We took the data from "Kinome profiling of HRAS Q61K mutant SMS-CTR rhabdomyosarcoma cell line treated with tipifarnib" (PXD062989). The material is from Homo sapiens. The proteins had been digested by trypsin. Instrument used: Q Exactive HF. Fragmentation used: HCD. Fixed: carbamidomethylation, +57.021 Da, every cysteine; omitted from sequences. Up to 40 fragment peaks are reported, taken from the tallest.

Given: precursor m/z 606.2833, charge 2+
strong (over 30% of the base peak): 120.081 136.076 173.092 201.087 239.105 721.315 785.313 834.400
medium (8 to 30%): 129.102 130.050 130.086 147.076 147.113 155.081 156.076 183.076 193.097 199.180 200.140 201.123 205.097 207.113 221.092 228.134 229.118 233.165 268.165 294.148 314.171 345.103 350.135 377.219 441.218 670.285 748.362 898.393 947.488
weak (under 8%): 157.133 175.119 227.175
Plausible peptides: {"EAILDNDFM(ox)K": "99%"}
Formula: C52H82N12O19S | Calculated mass: 1210.5540 Da | Error: -1.6 ppm | Explained intensity: 53% | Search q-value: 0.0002 | Source protein: cGMP-dependent protein kinase 1 (PRKG1, Q13976) | Order not shown by the fragments: E1-A2, N6-D7
Peak annotations: 120.081 immonium F, 129.102 y1-H2O, 130.086 y1-NH3, 147.113 y1, 173.092 a2, 183.076 b2-H2O, 201.087 b2, 294.148 y2, 314.171 b3, 345.103 int(DND), 377.219 y3-CH4SO, 441.218 y3, 670.285 y5, 721.315 y6-CH4SO, 785.313 y6, 834.400 y7-CH4SO, 898.393 y7, 947.488 y8-CH4SO